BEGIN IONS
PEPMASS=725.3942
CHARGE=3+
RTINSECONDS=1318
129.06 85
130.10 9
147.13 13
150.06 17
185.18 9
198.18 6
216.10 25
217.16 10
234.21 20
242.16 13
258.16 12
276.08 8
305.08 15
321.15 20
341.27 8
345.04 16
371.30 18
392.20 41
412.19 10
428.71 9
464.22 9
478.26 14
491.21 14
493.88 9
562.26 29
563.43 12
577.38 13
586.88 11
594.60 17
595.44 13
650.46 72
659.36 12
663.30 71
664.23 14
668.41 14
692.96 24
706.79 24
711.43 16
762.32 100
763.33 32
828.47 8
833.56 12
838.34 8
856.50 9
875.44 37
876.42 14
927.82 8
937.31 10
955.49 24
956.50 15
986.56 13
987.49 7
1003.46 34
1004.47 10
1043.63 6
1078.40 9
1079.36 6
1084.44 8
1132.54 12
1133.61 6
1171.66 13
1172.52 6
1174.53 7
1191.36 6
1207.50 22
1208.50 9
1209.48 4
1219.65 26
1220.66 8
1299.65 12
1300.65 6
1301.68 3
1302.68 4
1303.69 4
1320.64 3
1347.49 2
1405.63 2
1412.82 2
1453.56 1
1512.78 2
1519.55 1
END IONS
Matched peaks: y1-H2O = 129.06, y1 = 147.13, b2-H2O = 198.18, b2 = 216.10, y2 = 234.21, y3 = 305.08, y4 = 392.20, b9++ = 428.71, b10++ = 478.26, y5 = 491.21, y6 = 562.26, y6 isotope = 563.43, b12-H2O++ = 577.38, b13++ = 650.46, y7 = 663.30, y7 isotope = 664.23, b14++ = 706.79, y8 = 762.32, y8 isotope = 763.33, a9 = 828.47, b17-H2O++ = 833.56, b9-H2O = 838.34, b9 = 856.50, y9 = 875.44, y9 isotope = 876.42, b10 = 955.49, b10 isotope = 956.50, y10-NH3 = 986.56, y10-NH3 isotope = 987.49, y10 = 1003.46, y10 isotope = 1004.47, y11 = 1132.54, y11 isotope = 1133.61, b12 = 1171.66, b12 isotope = 1172.52, y12 = 1219.65, y12 isotope = 1220.66, b13 = 1299.65, y14 = 1405.63, b14 = 1412.82
Likeliest peptide: SKKPSSGPSVSEQIVTAVSASK
Confidence: 0.99
Other possibilities: none in contention
Modifications: none | Chemical formula: C92H160N26O34 | Mass error: +0.8 ppm | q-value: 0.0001 | Measured neutral mass: 2173.161 Da

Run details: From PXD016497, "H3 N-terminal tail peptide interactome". The sample comes from Xenopus laevis. Enzyme used for proteolysis: trypsin. Fragmentation was carried out by HCD, with Orbitrap Fusion as the instrument. Expect fragment mass errors of up to 0.5 m/z.